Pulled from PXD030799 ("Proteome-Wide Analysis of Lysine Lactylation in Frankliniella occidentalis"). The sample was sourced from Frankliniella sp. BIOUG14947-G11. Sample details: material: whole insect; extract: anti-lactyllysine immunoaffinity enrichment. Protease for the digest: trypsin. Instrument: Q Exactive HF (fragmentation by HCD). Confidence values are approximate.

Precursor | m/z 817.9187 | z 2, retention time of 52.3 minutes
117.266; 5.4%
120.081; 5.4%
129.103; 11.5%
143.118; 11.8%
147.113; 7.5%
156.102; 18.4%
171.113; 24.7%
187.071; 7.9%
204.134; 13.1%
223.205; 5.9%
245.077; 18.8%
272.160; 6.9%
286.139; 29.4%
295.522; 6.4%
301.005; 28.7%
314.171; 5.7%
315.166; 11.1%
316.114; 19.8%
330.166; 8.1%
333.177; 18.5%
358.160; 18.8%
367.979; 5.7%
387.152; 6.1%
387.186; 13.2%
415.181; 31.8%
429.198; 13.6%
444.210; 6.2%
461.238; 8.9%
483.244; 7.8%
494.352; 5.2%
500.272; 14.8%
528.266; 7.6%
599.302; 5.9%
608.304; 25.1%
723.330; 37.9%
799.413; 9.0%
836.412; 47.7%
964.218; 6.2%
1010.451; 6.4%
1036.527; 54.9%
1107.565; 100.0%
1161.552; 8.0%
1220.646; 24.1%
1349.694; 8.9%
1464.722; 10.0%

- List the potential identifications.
  VADEIAK[+72.0211]LDFQEGK - good, 90%

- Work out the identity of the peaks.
  y1 = 147.113, y2 = 204.134, y3 = 333.177, y4 = 461.238, y5 = 608.304, y6 = 723.330, y7 = 836.412, y8 = 1036.527, y9 = 1107.565, y10 = 1220.646, y11 = 1349.694, y12 = 1464.722, b2 = 171.113, b3 = 286.139, b4 = 415.181, b5 = 528.266, b6 = 599.302, b7 = 799.413, y1-H2O = 129.103, y3-H2O = 315.166, y4-NH3 = 444.210, a2 = 143.118, a4 = 387.186, a5 = 500.272, int AD = 187.071, int DE = 245.077, int AK[+72.0211] = 272.160, int EIA = 314.171, int ADE = 316.114, int DEI = 358.160, int ADEI = 429.198, F immonium = 120.081